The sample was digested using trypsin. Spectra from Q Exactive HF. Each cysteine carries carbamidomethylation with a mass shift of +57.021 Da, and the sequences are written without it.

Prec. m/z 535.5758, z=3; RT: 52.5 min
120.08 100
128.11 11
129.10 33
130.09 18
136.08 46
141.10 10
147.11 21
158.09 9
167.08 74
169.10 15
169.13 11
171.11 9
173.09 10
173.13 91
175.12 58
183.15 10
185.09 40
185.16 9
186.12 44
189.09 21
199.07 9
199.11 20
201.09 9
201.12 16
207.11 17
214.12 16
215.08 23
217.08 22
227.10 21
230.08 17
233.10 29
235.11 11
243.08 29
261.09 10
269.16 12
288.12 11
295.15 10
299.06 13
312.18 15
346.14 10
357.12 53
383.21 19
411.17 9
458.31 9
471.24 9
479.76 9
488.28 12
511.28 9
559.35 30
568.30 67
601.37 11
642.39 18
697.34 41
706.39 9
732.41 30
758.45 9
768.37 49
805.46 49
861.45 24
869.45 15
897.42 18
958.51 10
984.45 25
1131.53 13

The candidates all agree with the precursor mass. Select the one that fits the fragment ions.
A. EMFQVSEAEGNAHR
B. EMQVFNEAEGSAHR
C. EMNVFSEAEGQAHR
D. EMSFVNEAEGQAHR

Choice C (EMNVFSEAEGQAHR).

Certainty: near certain, 99%
Peak identities: {"Imm-F": 120.08, "y1-NH3": 158.09, "y1": 175.12, "a2": 233.10, "b2-H2O": 243.08, "b2": 261.09, "internal-SEA": 288.12, "y2-NH3": 295.15, "y2": 312.18, "b3-H2O": 357.12, "y3": 383.21, "y4": 511.28, "y5": 568.30, "y6": 697.34, "y7": 768.37, "y8": 897.42, "y9": 984.45, "y10": 1131.53}
Probable second peptide in the scan: TVYM(ox)TGLIR, charge 2, m/z 535.29; its peaks: b2 201.12, y4 458.31, y5 559.35, y6 706.39, y7 869.45